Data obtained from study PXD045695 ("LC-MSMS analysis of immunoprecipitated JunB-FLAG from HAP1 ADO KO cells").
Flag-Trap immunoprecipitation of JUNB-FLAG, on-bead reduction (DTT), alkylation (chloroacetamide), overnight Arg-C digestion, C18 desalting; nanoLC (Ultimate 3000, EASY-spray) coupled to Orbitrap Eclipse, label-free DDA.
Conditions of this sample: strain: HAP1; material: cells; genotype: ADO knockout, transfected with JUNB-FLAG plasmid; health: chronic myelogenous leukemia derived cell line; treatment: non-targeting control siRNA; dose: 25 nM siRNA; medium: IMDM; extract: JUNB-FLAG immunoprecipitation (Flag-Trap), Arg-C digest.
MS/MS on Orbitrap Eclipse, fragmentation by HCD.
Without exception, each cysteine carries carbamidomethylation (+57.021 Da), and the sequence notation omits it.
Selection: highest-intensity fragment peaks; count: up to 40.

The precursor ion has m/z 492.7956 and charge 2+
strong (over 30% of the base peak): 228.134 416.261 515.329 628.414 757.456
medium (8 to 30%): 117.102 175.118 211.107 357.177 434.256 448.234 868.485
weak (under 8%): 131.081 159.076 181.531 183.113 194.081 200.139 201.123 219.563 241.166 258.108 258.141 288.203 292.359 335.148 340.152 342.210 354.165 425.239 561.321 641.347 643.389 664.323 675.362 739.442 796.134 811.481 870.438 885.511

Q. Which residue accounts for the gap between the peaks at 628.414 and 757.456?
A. The two peaks differ by 129.042; this matches glutamate (E), residue mass 129.043.

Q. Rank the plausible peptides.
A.
1. VQEIVGALR (0.99)

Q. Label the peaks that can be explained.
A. {"175.12": "y1", "288.20": "y2", "416.26": "y4", "515.33": "y5", "628.41": "y6", "757.46": "y7", "885.51": "y8", "228.13": "b2", "357.18": "b3", "342.21": "y3-NH3", "739.44": "y7-H2O", "868.49": "y8-NH3", "434.26": "y8-H2O²⁺", "211.11": "b2-NH3", "340.15": "b3-NH3", "200.14": "a2", "258.11": "int. QE"}

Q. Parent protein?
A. 7-methylguanosine phosphate-specific 5'-nucleotidase (NT5C3B, Q969T7), residues 21 to 29.

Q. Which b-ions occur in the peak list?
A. b2 and b3.